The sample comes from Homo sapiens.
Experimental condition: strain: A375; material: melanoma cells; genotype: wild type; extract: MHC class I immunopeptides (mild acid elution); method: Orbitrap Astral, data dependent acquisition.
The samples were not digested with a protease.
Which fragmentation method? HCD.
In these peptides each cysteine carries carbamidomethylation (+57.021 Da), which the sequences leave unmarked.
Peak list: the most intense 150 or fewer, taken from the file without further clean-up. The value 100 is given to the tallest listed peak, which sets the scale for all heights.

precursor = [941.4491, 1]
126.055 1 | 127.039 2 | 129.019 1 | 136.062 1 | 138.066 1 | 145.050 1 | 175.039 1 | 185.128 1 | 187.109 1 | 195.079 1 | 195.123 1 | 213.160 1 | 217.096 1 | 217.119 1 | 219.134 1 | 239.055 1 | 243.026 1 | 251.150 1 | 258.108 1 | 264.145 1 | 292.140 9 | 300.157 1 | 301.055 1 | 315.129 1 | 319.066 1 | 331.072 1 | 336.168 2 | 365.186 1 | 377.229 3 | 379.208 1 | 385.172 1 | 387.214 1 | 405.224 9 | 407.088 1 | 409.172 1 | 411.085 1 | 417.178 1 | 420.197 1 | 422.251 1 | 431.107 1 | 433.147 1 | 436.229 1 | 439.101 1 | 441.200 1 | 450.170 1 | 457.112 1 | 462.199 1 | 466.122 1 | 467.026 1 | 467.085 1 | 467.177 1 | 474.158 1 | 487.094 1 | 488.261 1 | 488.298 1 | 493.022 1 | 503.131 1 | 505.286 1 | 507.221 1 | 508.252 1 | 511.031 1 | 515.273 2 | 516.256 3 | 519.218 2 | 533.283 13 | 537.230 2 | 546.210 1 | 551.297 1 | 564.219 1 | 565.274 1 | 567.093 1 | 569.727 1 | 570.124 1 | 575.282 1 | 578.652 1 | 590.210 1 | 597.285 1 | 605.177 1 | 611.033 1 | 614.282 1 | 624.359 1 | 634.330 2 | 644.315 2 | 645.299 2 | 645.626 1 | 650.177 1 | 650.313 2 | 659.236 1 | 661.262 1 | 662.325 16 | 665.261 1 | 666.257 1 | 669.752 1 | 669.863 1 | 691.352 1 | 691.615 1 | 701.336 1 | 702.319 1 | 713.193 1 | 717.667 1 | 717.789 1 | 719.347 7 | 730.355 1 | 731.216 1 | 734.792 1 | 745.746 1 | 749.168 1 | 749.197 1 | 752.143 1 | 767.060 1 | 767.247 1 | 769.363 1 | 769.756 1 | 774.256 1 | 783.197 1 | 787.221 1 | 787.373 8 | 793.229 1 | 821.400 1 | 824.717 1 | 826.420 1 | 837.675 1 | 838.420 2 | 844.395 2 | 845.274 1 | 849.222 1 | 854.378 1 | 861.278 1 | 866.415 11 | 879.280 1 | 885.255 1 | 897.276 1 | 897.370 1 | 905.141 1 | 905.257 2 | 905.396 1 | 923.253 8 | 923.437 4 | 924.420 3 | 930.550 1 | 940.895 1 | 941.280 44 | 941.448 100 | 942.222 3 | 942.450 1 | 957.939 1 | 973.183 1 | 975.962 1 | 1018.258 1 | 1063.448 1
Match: PGHLQEGFG, probability 0.99
PTMs: none; Precursor error: +1.6 ppm; Share of listed intensity explained: 61%; Cleavages seen: 8 of 8; Protein match: SERPINE1 mRNA-binding protein 1 (SERBP1, Q8NC51); Protein positions: 2-10; Neutral mass: 940.442 Da
Fragment annotation: y4 409.17 | y5 537.23 | y6 650.31 | y7 787.37 | y8 844.40 | b3 292.14 | b4 405.22 | b5 533.28 | b6 662.33 | b7 719.35 | b8 866.42 | y5-18 519.22 | y7-18 769.36 | b4-18 387.21 | b5-18 515.27 | b5-17 516.26 | b6-18 644.32 | b6-17 645.30 | b7-18 701.34 | b7-17 702.32 | a3 264.15 | a4 377.23 | a5 505.29 | a6 634.33 | a7 691.35 | a8 838.42 | parent-18 923.44 | parent-17 924.42 | parent 941.45 | int. HL 251.15 | int. QE 258.11 | int. QEG 315.13 | int. HLQ 379.21 | int. GHLQ 436.23 | int. QEGF 462.20 | int. HLQE 508.25 | parent isotope 942.45